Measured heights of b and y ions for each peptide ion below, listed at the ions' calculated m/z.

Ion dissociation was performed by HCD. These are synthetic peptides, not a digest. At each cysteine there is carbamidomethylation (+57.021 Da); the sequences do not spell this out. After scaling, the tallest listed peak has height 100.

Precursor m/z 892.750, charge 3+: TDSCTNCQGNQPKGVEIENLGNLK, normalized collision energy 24
147.113	10 (y1)
217.082	31 (b2)
304.114	13 (b3)
431.261	11 (y4)
464.145	8 (b4)
565.192	9 (b5)
658.388	13 (y6)
679.235	13 (b6)
705.901	100 (y13++)
746.301	6 (b13++)
787.431	7 (y7)
824.346	9 (b15++)
855.463	77 (y16++)
900.515	11 (y8)
919.492	40 (y17++)
999.507	88 (y18++)
1029.557	17 (y9)
1056.529	78 (y19++)
1107.053	97 (y20++)
1123.494	8 (b20++)
1128.626	15 (y10)
1185.647	19 (y11)
1187.068	31 (y21++)
1230.584	45 (y22++)
1266.447	13 (b11)

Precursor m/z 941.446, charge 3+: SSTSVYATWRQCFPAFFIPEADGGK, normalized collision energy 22
147.113	9 (y1)
261.156	13 (y3)
363.151	9 (b4)
462.219	17 (b5)
624.817	39 (y12++)
673.315	100 (y7)
698.351	11 (y13++)
714.322	9 (b12++)
786.399	29 (y8)
787.856	17 (b13++)
797.368	8 (b8)
842.395	23 (y15++)
933.468	71 (y9)
945.436	18 (b16++)
1018.970	11 (b17++)
1064.010	15 (y18++)
1080.536	23 (y10)
1099.528	18 (y19++)
1151.573	12 (y11)
1181.060	26 (y20++)
1248.626	67 (y12)
1574.706	23 (b13)

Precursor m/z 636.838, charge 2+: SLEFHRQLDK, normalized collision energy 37
147.113	33 (y1)
201.123	100 (b2)
262.140	38 (y2)
330.166	34 (b3)
375.224	8 (y3)
385.701	3 (b6++)
398.725	16 (y6++)
449.730	22 (b7++)
472.259	31 (y7++)
477.234	2 (b4)
503.282	6 (y4)
506.272	6 (b8++)
536.780	16 (y8++)
563.786	20 (b9++)
593.322	12 (y9++)
614.293	7 (b5)
659.383	36 (y5)
770.394	13 (b6)
796.442	52 (y6)
943.511	50 (y7)
1011.537	7 (b8)
1072.553	49 (y8)
1126.564	20 (b9)

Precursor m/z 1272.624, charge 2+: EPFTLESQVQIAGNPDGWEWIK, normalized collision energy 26
147.113	7 (y1)
260.197	8 (y2)
446.276	22 (y3)
475.219	8 (b4)
575.319	26 (y4)
588.303	12 (b5)
717.345	27 (b6)
818.420	34 (y6)
932.436	12 (b8)
1030.499	86 (y8)
1031.504	100 (b9)
1144.542	11 (y9)
1159.563	9 (b10)
1159.576	9 (y20++)
1201.564	55 (y10)
1272.601	83 (y11)
1385.685	29 (y12)
1513.743	27 (y13)
1514.749	51 (b14)
1612.812	10 (y14)

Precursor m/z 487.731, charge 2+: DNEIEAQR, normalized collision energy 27
175.119	8 (y1)
230.077	34 (b2)
252.132	1 (y4++)
303.178	6 (y2)
308.674	1 (y5++)
359.120	38 (b3)
374.215	28 (y3)
430.217	1 (y7++)
472.204	4 (b4)
503.257	100 (y4)
601.246	1 (b5)
616.341	59 (y5)
745.384	34 (y6)

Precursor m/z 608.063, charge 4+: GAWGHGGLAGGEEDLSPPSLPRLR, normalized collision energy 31
129.066	10 (b2)
175.119	28 (y1)
271.182	3 (y4++)
288.203	5 (y2)
312.531	9 (y8+++)
419.767	33 (y7++)
468.293	100 (y8++)
509.226	5 (b5)
511.809	84 (y9++)
566.247	3 (b6)
568.351	41 (y10++)
625.864	47 (y11++)
690.386	31 (y12++)
736.353	23 (b8)
754.907	6 (y13++)
783.418	6 (y14++)
807.390	16 (b9)
811.928	10 (y15++)
838.526	12 (y7)
847.447	7 (y16++)
864.411	13 (b10)
921.433	12 (b11)
1029.540	15 (y20++)
1050.475	8 (b12)

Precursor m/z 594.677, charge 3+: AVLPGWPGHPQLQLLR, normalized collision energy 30
171.113	44 (b2)
175.119	4 (y1)
284.197	10 (b3)
401.287	1 (y3)
434.274	19 (y7++)
502.804	5 (y8++)
529.346	3 (y4)
531.314	1 (y9++)
579.841	76 (y10++)
642.430	4 (y5)
672.880	17 (y11++)
701.391	25 (y12++)
749.917	100 (y13++)
770.488	2 (y6)
806.460	8 (y14++)
867.541	34 (y7)
1004.600	3 (y8)
1061.621	3 (y9)
1158.674	16 (y10)

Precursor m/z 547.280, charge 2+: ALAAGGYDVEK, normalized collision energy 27
147.113	3 (y1)
185.128	100 (b2)
256.166	62 (b3)
276.155	4 (y2)
327.203	11 (b4)
355.671	1 (y6++)
375.224	5 (y3)
384.182	1 (y7++)
384.224	2 (b5)
419.701	5 (y8++)
441.246	1 (b6)
455.219	9 (y9++)
490.251	4 (y4)
511.761	3 (y10++)
604.309	1 (b7)
653.314	4 (y5)
710.336	13 (y6)
719.336	1 (b8)
767.357	72 (y7)
818.404	1 (b9)
838.394	54 (y8)
909.431	89 (y9)
947.447	1 (b10)
1022.515	1 (y10)

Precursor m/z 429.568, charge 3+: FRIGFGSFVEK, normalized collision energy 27
147.113	26 (y1)
188.116	2 (y3++)
209.134	1 (b3++)
237.645	4 (b4++)
261.650	23 (y4++)
276.155	41 (y2)
304.177	26 (b2)
305.166	13 (y5++)
311.179	4 (b5++)
333.676	3 (y6++)
339.690	5 (b6++)
375.224	82 (y3)
383.206	7 (b7++)
407.211	6 (y7++)
417.261	9 (b3)
456.740	1 (b8++)
474.282	99 (b4)
522.292	83 (y4)
570.314	14 (y10++)
609.324	47 (y5)
621.351	48 (b5)
666.346	100 (y6)
678.372	57 (b6)
765.404	29 (b7)
813.414	6 (y7)
870.436	4 (y8)
912.473	8 (b8)
1011.541	1 (b9)

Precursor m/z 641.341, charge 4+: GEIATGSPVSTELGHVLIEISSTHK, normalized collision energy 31
147.113	16 (y1)
187.071	67 (b2)
300.155	49 (b3)
371.193	24 (b4)
559.283	36 (y5)
632.356	19 (y11++)
649.690	49 (y18+++)
660.867	14 (y12++)
672.367	33 (y6)
717.409	17 (y13++)
801.410	25 (y7)
832.454	32 (y15++)
875.970	100 (y16++)
914.494	32 (y8)
925.505	27 (y17++)
974.031	48 (y18++)
1027.578	31 (y9)
1046.052	19 (b21++)
1046.058	19 (y20++)
1126.647	22 (y10)

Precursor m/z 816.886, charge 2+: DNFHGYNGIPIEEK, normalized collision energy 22
147.113	7 (y1)
230.077	5 (b2)
276.155	19 (y2)
377.146	2 (b3)
405.198	11 (y3)
514.204	23 (b4)
571.226	10 (b5)
615.335	100 (y5)
628.817	47 (y11++)
702.351	21 (y12++)
734.289	8 (b6)
759.373	35 (y13++)
785.440	9 (y7)
848.332	8 (b7)
899.483	14 (y8)
905.354	4 (b8)
1018.438	89 (b9)
1062.547	11 (y9)
1119.568	41 (y10)
1228.575	9 (b11)
1256.627	8 (y11)
1357.617	18 (b12)
1486.660	10 (b13)